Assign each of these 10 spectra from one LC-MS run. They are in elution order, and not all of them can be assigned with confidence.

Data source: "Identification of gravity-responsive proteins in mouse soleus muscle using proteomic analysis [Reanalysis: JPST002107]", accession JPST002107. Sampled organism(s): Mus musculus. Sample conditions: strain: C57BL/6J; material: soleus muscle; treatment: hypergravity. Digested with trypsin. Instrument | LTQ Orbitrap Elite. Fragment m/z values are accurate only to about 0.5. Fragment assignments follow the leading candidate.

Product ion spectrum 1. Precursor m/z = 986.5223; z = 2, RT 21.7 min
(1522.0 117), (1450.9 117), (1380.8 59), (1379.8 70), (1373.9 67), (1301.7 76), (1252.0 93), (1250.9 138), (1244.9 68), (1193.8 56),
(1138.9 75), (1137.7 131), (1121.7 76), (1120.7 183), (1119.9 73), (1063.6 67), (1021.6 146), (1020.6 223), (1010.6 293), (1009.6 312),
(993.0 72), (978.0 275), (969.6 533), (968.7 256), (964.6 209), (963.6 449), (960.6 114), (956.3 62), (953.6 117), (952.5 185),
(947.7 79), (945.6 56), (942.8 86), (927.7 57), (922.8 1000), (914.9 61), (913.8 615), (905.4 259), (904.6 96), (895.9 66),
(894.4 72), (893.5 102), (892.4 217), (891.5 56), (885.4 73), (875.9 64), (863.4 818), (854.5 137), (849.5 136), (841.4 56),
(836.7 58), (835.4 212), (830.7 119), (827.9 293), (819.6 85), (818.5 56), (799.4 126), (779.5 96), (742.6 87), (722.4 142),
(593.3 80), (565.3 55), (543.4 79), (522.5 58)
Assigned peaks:
a6 565.3
b6 593.3
b7 722.4
y7 799.4
b8-17 818.5
b8 835.4
b16^2 863.4
b17^2 or y17-18^2 913.8
y17^2 922.8
b9-18 945.6
b9 963.6
b9 13C 964.6
y9 1009.6
y10-17 1120.7
y10-17 13C 1121.7
y10 1137.7
y10 13C 1138.9
y11 1250.9
y11 13C 1252.0
y12 1379.8
y12 13C 1380.8
y13 1450.9
y14 1522.0
Peptide call: KGQHAAEIQPLAQSH(+57.02)ATK
Reliability: tentative, 55%

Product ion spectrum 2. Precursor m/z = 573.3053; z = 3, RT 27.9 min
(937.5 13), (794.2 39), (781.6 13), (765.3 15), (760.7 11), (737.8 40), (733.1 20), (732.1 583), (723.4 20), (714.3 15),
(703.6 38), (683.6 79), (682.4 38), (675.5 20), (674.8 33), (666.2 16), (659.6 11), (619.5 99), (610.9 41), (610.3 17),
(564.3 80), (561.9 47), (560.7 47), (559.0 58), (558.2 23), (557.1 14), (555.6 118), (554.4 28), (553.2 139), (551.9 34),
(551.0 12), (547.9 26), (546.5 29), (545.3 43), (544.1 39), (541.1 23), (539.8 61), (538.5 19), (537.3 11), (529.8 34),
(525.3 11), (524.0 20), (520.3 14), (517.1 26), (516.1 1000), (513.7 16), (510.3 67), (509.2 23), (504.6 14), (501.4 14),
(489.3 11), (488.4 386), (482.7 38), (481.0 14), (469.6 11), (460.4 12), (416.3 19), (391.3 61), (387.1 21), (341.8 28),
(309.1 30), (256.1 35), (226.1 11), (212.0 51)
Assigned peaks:
b3 256.1
y12^3 488.4
y13^3 516.1
y4 545.3
y9^2 555.6
y10^2 619.5
y5 682.4
y11^2 683.6
y12^2 732.1
Peptide call: TAT(-18.01)PQQAQEVHEKLR
Reliability: tentative, 45%
Lower-ranked matches: T(-18.01)ATPQQAQEVHEKLR (tentative, 45%)

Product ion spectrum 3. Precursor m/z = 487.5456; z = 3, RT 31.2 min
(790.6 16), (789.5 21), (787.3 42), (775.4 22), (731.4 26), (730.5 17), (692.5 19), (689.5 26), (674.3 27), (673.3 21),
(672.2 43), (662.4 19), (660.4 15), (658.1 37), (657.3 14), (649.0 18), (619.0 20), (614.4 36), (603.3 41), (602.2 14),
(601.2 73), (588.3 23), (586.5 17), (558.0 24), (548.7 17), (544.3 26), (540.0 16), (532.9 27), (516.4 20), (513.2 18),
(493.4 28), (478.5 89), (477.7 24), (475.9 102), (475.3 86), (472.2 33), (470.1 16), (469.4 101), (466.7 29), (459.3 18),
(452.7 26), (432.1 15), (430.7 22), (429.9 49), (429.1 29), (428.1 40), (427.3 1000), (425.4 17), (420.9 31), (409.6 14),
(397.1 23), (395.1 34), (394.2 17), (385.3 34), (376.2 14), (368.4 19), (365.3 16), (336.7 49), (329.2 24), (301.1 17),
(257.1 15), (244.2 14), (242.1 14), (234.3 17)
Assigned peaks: none made
Peptide call: no confident match

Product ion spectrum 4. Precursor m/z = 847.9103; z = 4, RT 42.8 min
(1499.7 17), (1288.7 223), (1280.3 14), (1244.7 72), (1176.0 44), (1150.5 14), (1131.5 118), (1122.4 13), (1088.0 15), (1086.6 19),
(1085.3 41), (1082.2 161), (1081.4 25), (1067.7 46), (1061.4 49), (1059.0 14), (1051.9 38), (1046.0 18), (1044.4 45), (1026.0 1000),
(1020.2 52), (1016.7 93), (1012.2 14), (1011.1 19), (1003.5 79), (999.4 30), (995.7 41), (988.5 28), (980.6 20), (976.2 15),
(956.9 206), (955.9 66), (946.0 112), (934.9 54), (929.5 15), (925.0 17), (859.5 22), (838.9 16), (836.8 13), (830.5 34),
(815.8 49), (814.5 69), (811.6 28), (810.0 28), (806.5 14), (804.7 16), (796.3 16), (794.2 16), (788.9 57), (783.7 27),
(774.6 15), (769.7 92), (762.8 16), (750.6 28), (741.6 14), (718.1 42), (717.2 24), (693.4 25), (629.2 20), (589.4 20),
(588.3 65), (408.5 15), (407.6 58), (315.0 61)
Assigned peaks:
y3 315.0
b7^2 407.6
b5 588.3
b5 13C 589.4
y14^2 718.1
b14-18^2 769.7
b7 814.5
y21^2 1131.5
Peptide call: HALEHPEPESEQN(+0.98)GLERPGSGRETPQPIPAQ
Reliability: speculative, 30%

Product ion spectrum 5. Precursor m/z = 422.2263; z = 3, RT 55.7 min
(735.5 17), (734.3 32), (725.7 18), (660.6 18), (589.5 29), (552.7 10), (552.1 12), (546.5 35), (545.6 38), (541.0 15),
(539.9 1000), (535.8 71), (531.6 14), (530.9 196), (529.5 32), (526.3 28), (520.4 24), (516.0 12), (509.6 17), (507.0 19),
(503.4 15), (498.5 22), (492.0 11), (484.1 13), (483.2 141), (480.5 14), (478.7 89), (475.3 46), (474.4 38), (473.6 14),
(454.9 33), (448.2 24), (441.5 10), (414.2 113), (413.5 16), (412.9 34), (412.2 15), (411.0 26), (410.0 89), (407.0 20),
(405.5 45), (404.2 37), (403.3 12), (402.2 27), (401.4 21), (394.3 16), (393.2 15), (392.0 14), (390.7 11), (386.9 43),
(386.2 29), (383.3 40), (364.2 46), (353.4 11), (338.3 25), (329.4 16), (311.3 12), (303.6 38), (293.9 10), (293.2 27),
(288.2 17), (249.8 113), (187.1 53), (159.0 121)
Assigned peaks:
a2 159.0
b2 187.1
y6^2 410.0
y3 448.2
y7^2 475.3
y8-18^2 530.9
y8^2 539.9
y9^2 589.5
Peptide call: SVEMLKEM(+57.02)IK
Reliability: tentative, 40%
Lower-ranked matches: SVEMLK(+57.02)EMIK (speculative, 20%)

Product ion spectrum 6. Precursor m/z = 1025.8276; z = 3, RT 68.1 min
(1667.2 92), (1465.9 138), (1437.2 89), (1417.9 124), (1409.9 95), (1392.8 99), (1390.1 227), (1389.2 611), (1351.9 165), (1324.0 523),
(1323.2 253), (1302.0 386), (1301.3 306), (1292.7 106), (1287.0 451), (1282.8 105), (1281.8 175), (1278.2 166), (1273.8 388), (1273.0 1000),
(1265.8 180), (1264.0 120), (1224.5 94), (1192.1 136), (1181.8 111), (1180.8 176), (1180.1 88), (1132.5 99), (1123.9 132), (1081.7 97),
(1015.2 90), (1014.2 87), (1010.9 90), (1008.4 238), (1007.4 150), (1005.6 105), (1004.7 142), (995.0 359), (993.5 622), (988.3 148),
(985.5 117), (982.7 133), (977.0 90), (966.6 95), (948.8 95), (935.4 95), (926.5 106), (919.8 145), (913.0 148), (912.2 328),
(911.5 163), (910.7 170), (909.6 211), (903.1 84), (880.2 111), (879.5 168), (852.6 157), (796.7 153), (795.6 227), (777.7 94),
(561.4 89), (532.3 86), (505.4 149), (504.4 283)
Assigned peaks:
y4 504.4
b4 532.3
b13^2 777.7
y7 795.6
y8 909.6
y25^3 926.5
b16^2 948.8
b17^2 977.0
y10 1123.9
y11 or y21^2 1180.8
y22^2 1224.5
b11 1265.8
y23^2 1273.0
y12 1281.8
y12 13C 1282.8
b23^2 1287.0
y24^2 1323.2
y13 1409.9
Peptide call: NK(+57.02)MTPSGYTLDQC(+57.02)IQTGVDNPGHPFIK
Reliability: speculative, 15%
Lower-ranked matches: (+57.02)-NKMTPSGYTLDQC(+57.02)IQTGVDNPGHPFIK (speculative, 10%); NKM(+57.02)TPSGYTLDQC(+57.02)IQTGVDNPGHPFIK (speculative, 10%)

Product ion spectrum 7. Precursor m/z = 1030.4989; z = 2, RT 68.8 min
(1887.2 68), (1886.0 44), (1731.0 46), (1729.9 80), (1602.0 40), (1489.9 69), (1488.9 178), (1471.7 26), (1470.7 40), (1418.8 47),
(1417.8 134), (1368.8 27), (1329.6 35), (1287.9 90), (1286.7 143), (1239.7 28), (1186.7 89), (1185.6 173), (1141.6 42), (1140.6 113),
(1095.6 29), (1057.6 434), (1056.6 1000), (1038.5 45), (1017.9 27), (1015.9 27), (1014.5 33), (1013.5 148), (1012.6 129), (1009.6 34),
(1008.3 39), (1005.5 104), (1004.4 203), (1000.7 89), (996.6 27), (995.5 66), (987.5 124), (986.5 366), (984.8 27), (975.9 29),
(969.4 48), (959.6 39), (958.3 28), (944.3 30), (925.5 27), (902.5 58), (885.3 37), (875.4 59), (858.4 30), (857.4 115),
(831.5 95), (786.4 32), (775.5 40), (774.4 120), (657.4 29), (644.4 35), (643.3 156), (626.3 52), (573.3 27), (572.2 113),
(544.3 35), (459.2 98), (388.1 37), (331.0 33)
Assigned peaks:
b3 388.1
b4 or y4 459.2
a5 544.3
b5 572.2
b5 13C 573.3
b6 643.3
b6 13C 644.4
b7 or y7 774.4
y8 831.5
b8-18 857.4
b8-18 13C 858.4
b8 875.4
y9 902.5
y10 959.6
b9-18 986.5
b9-18 13C 987.5
b9 1004.4
b9 13C 1005.5
y11-18 1038.5
y11 1056.6
y11 13C 1057.6
b11-18 1140.6
b11-18 13C 1141.6
y12 1185.6
y12 13C 1186.7
y13 or b13 1286.7
y14 1417.8
y14 13C 1418.8
y15 or b15 1488.9
b19 1886.0
Peptide call: (+57.02)-C(+57.02)IGAIAMTEPGAGSDLQGVR
Reliability: fair, 65%

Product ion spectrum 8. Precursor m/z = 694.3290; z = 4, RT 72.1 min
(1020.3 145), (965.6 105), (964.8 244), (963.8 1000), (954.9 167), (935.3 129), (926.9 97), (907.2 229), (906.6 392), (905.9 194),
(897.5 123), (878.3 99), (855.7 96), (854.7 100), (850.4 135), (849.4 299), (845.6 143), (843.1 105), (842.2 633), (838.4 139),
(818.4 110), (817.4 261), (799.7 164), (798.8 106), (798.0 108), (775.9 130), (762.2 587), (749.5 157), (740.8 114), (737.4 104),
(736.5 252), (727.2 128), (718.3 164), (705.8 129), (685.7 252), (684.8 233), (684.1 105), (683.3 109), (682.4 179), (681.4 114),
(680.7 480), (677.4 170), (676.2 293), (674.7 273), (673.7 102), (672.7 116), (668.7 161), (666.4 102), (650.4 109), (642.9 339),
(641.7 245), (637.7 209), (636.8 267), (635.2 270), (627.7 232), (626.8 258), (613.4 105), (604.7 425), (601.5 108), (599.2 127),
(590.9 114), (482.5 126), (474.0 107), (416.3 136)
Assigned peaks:
y16^3 604.7
y5 or y12^2 641.7
y17^3 642.9
y18^3 or y6-18 680.7
y13^2 705.8
b7 736.5
b7 13C 737.4
y14^2 762.2
y15^2 842.2
y17^2 963.8
y18^2 1020.3
Peptide call: M(+15.99)T(-18.01)PSGYTLDQC(+57.02)IQTGVDNPGHPFIK
Reliability: speculative, 15%
Lower-ranked matches: M(+15.99)TPSGYT(-18.01)LDQC(+57.02)IQTGVDNPGHPFIK (speculative, 10%); M(+15.99)TPS(-18.01)GYTLDQC(+57.02)IQTGVDNPGHPFIK (speculative, 5%); MT(-18.01)P(+15.99)SGYTLDQC(+57.02)IQTGVDNPGHPFIK (speculative, 5%)

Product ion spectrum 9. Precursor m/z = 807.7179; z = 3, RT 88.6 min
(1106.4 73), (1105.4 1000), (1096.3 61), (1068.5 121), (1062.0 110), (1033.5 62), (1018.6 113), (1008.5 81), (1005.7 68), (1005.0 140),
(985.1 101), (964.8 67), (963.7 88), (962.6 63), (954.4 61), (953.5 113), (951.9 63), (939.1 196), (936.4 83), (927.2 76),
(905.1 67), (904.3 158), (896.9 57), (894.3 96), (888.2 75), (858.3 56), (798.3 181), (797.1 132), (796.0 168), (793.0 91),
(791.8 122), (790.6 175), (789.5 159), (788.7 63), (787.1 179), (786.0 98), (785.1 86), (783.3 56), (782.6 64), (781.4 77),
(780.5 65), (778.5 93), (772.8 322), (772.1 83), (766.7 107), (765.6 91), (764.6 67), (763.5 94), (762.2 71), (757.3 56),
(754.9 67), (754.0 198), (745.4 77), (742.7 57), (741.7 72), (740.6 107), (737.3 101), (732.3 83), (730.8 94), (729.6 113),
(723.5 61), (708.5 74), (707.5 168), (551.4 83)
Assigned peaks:
y5 551.4
y7 707.5
y7 13C 708.5
y19^3 737.3
y13^2 765.6
y16^2 953.5
y19^2 1105.4
Peptide call: LVSSENFDDYM(+57.02)KEVGVGFATR
Reliability: speculative, 10%
Lower-ranked matches: LVSSENFDDYMK(+57.02)EVGVGFATR (speculative, 10%); LVSSENFDD(+57.02)YMKEVGVGFATR (speculative, 5%); LVSSENFDDYMKE(+57.02)VGVGFATR (speculative, 5%)

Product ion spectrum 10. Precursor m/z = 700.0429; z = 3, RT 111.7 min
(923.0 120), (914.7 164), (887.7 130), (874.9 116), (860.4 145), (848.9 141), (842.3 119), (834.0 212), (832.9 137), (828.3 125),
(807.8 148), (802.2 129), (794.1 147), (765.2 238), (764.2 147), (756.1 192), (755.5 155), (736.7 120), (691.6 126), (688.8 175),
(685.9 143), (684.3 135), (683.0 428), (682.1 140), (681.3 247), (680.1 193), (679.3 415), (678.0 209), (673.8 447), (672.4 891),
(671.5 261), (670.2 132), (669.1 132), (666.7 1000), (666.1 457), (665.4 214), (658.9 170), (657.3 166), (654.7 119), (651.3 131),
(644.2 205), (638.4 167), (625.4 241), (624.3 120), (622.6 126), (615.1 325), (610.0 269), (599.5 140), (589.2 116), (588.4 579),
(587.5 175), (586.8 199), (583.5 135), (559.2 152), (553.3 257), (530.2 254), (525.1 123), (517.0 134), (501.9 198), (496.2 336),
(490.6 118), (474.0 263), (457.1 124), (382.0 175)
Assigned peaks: none made
Peptide call: no reliable match